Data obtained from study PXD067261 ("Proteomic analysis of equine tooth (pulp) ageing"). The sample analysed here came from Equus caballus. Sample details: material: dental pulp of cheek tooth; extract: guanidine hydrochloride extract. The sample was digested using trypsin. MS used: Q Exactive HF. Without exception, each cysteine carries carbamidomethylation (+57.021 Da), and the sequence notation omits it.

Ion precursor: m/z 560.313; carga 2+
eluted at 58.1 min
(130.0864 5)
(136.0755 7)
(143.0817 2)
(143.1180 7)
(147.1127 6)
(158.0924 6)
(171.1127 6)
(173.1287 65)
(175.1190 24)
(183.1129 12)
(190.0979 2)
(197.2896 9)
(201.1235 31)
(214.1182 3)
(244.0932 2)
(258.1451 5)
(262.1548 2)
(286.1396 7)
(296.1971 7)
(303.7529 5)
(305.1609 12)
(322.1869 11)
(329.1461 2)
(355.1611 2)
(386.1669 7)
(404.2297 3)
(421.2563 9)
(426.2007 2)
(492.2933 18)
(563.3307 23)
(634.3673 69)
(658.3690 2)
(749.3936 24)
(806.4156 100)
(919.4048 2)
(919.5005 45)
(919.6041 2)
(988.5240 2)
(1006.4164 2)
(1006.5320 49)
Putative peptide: ISLGDAAAVFR
Estimated confidence: 99%
Runners-up: -
Chemical formula: C50H82N14O15; Theoretical neutral mass: 1118.6084 Da; Intensity explained: 91%; Backbone bonds with an ion: 10 of 10; Species: Equus caballus; Measured neutral mass: 1118.611 Da; Order not fixed by the main ion series: none
Identified fragments:
(130.0864 5) (?)
(136.0755 7) (?)
(143.0817 2) (AA internal)
(143.1180 7) (LG-CO internal)
(147.1127 6) (?)
(158.0924 6) (y1-NH3)
(171.1127 6) (LG internal)
(173.1287 65) (a2)
(175.1190 24) (y1)
(183.1129 12) (b2-H2O)
(190.0979 2) (?)
(197.2896 9) (?)
(201.1235 31) (b2)
(214.1182 3) (AAA internal)
(244.0932 2) (GDA internal)
(258.1451 5) (SLG internal)
(262.1548 2) (?)
(286.1396 7) (LGD internal)
(296.1971 7) (b3-H2O)
(303.7529 5) (?)
(305.1609 12) (y2-NH3)
(322.1869 11) (y2)
(329.1461 2) (DAAA internal)
(355.1611 2) (?)
(386.1669 7) (?)
(404.2297 3) (y3-NH3)
(421.2563 9) (y3)
(426.2007 2) (?)
(492.2933 18) (y4)
(563.3307 23) (y5)
(634.3673 69) (y6)
(658.3690 2) (?)
(749.3936 24) (y7)
(806.4156 100) (y8)
(919.4048 2) (?)
(919.5005 45) (y9)
(919.6041 2) (?)
(988.5240 2) (y10-H2O)
(1006.4164 2) (?)
(1006.5320 49) (y10)